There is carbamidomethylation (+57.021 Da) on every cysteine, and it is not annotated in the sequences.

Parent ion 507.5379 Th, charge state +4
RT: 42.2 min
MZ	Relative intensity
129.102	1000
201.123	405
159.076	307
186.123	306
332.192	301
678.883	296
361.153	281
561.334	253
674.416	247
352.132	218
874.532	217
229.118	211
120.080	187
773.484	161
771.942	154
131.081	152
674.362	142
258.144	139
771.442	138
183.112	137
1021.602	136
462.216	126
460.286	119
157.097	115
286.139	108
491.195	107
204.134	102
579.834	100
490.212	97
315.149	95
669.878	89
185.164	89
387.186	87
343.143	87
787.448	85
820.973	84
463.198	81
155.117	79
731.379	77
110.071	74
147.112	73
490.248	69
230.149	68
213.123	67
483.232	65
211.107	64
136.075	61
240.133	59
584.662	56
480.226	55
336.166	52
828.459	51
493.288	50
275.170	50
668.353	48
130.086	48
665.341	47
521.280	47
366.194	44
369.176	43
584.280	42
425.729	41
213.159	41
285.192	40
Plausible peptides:
1. TGVEVGKPTHFTVLTKGAGK [0.99]
Error: +0.7 ppm; Bonds covered: 16 of 19; Source protein: Filamin-C (FLNC, Q14315); Location: 880-899; Stretches of unproven order: T1-G2, G6-K7, P8-T9
Annotated peaks: 110.07 immonium H, 120.08 immonium F, 129.10 y1-H2O, 130.09 y1-NH3, 131.08 a2, 147.11 y1, 157.10 GV internal, 159.08 b2, 183.11 TV-H2O internal, 185.16 VL-CO internal, 186.12 y2-H2O, 201.12 TV internal, 204.13 y2, 211.11 VE-H2O internal, 213.16 VL internal, 229.12 VE internal, 230.15 a3, 240.13 b3-H2O, 258.14 b3, 275.17 y3, 285.19 VGK internal, 286.14 GVE internal, 332.19 y4, 336.17 PTH internal, 369.18 b4-H2O, 387.19 b4, 460.29 y5, 483.23 PTHF internal, 561.33 y6, 579.83 y11²⁺, 584.28 PTHFT internal, 668.35 b13-H2O²⁺, 669.88 y13-H2O²⁺, 674.42 y7, 678.88 y13²⁺, 771.44 y15²⁺, 771.94 y15²⁺ 13C, 773.48 y8, 820.97 y16²⁺, 874.53 y9, 1021.60 y10

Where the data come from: Taxon: Homo sapiens. Conditions of this sample: clinical group: histologically normal; time: adult; material: gallbladder; extract: basic reversed-phase peptide fractionation; method: basic reversed-phase fractionation, LTQ Orbitrap Elite; fraction: 16. Digestion protease: trypsin. Fragmentation by HCD.